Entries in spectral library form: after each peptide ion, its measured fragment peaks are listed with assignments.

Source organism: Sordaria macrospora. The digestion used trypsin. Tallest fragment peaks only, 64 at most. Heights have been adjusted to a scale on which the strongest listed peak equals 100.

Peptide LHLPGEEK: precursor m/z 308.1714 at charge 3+
84.045	10	imm. E-H2O
84.081	14	imm. K-NH3
86.097	17	imm. L/I
101.107	1	imm. K
102.055	17	imm. E
110.071	5	imm. H
126.465	1	?
129.102	22	y1-H2O
130.049	3	?
130.086	11	y1-NH3
138.066	1	?
139.115	3	?
147.112	20	y1
155.081	1	int(PG)
159.076	1	int(GE-CO)
162.022	2	?
166.061	4	?
178.132	1	?
179.048	3	?
187.071	5	int(GE)
196.811	3	?
217.149	4	?
222.123	1	?
223.154	10	a2
234.123	6	?
235.158	1	?
240.133	6	?
251.150	73	b2
258.144	25	y2-H2O
276.155	12	y2
279.146	1	?
280.139	1	y5++
284.125	1	int(PGE)
346.223	4	b3-H2O
358.950	1	?
364.234	100	b3
387.187	21	y3-H2O
405.194	2	y3
426.197	2	?
444.208	10	y4-H2O
462.218	21	y4
518.309	3	b5
559.270	2	y5
585.005	1	?
618.079	2	?
701.275	1	?
Assignment confidence: 99%